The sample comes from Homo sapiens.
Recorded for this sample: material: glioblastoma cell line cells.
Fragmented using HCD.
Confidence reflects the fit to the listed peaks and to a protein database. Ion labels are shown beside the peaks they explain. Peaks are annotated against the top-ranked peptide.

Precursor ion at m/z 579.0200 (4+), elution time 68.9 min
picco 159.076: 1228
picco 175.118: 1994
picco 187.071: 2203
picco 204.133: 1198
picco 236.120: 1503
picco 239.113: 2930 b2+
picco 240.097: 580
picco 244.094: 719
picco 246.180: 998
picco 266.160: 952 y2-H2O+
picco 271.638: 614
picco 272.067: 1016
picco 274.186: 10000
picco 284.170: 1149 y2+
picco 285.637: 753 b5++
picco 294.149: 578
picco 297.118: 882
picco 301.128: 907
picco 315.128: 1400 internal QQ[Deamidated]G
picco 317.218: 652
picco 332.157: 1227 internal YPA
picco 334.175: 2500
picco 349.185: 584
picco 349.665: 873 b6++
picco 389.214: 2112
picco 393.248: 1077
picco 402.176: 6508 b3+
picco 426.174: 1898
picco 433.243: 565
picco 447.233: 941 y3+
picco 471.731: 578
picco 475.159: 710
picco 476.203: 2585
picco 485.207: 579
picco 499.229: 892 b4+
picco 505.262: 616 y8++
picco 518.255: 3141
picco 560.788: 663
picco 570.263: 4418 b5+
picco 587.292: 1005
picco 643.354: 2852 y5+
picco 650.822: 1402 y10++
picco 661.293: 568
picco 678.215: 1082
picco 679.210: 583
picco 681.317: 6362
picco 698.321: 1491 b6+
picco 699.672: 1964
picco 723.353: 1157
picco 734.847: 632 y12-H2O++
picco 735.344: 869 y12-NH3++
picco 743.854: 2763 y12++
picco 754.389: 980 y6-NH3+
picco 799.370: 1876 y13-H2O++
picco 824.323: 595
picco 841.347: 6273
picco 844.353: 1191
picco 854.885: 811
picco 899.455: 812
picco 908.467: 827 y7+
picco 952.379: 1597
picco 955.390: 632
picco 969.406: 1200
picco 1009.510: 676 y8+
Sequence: THYPAQQ[Deamidated]GEYQTHQPVYHK (probable); else THYPAQQGEYQTHQPVYHK picked at isotope +1 (outside chance)
PTMs: deamidation on Q7 | Intensity explained: 35% | Cleavages seen: 12 of 18 | Residues whose order the peaks leave open: T1-H2, G8-E9, Y10-Q11, H13-Q14, P15-V16, H18-K19